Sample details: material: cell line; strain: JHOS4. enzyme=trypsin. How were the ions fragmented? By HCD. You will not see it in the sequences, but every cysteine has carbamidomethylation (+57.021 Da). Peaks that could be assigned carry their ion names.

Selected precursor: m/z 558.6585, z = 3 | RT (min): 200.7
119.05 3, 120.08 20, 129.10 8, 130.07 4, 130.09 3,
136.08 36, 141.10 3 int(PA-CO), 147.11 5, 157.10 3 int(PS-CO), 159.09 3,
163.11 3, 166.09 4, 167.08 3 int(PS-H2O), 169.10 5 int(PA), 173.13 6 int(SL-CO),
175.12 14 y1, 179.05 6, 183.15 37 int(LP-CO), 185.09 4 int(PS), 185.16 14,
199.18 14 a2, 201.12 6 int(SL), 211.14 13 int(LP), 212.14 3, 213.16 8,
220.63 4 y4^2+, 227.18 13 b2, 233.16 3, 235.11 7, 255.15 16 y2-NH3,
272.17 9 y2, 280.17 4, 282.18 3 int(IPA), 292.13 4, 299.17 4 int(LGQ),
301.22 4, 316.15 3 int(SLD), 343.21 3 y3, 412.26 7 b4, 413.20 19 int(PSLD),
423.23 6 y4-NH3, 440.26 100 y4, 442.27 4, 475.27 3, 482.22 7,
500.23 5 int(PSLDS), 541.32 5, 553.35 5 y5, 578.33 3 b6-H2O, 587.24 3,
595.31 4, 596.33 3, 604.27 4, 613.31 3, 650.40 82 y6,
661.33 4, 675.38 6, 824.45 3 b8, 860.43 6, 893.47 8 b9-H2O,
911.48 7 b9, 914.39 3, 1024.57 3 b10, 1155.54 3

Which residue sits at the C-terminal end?
Arginine, i.e. R.

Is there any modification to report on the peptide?
The answer is no.

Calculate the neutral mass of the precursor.
It comes to 1672.954 Da, via (m/z − 1.00728) × 3.

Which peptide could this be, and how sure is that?
LLGQPSLDSLPIPAPR
Assignment confidence: 0.99

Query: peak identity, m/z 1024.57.
Ion b10 is the peak at m/z 1024.57: the first 10 residues (LLGQPSLDSL), charge 1+.

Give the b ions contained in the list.
b2, b4, b8, b9 and b10.

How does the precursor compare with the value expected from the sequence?
Using the theoretical m/z of 558.6577, one obtains an error of +1.5 ppm.